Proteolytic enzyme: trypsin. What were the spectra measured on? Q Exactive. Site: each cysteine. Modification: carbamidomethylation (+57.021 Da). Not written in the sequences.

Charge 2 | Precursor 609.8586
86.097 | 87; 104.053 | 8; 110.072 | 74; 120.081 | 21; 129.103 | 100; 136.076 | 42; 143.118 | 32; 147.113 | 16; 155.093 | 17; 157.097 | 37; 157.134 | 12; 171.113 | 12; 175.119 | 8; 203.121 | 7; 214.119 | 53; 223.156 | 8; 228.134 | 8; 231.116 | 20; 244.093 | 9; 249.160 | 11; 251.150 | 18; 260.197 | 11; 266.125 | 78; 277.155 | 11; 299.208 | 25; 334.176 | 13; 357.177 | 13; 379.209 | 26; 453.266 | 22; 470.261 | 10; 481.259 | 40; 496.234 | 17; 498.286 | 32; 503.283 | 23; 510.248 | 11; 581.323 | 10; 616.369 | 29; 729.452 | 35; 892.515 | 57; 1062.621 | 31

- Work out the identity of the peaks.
  y(1) +K	147.113
y(2) +I	260.197
y(4) +NE	503.283
y(5) +I	616.369
y(6) +L	729.452
y(7) +Y	892.515
y(9) +GL	1062.621
b(2) +GV	157.097
b(3) +G	214.119
a(2)	129.103
GL-CO internal	143.118
GL internal	171.113
IN internal	228.134
NE internal	244.093
LY-CO internal	249.160
LY internal	277.155
GLY internal	334.176
INE internal	357.177
LINE internal	470.261
immonium L/I	86.097
immonium Y	136.076

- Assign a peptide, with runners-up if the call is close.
  GVGLYLINEIK 0.99

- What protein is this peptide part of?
  PanD regulatory factor (panM, A0A6L9JVS7), residues 78 to 88.

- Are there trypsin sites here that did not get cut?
  There are none.